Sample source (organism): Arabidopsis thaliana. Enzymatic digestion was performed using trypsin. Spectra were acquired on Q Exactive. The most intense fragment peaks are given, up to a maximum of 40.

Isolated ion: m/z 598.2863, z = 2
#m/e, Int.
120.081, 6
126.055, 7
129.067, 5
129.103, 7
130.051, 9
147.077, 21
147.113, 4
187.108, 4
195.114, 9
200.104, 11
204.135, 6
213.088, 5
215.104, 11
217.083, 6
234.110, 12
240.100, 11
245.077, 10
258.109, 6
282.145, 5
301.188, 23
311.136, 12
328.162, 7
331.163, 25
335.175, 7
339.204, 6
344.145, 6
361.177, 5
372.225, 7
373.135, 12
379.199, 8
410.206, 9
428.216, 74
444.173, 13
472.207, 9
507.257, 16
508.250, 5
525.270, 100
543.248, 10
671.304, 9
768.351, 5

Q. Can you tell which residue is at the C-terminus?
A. Glutamine [Q].

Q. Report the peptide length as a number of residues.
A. Number of residues: 11.

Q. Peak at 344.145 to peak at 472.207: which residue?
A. A residue mass of 128.059, that of glutamine (Q), matches the observed gap of 128.062.

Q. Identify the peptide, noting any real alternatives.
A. VDEQAQPPPSQ, probability 99%

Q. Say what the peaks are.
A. y5 at 525.270 | y4 at 428.216 | y3 at 331.163 | y1 at 147.077 | y5-H2O at 507.257 | int(DEQA) at 444.173 | int(DEQ) at 373.135 | y2 at 234.110 | int(EQ-H2O) at 240.100 | b2 at 215.104 | int(QA) at 200.104 | int(DE) at 245.077 | b5 at 543.248 | y1-NH3 at 130.051 | y4-H2O at 410.206 | int(PP) at 195.114 | b6 at 671.304 | b4 at 472.207 | int(PPPS) at 379.199 | int(QAQ) at 328.162 | y2-NH3 at 217.083 | int(EQ) at 258.109 | b3 at 344.145 | b7 at 768.351 | y1-H2O at 129.067 | int(PPS) at 282.145 | a2 at 187.108

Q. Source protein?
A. 14-3-3-like protein GF14 upsilon (GRF5, P42645), residues 258 to 268 (shared; other genes: 1).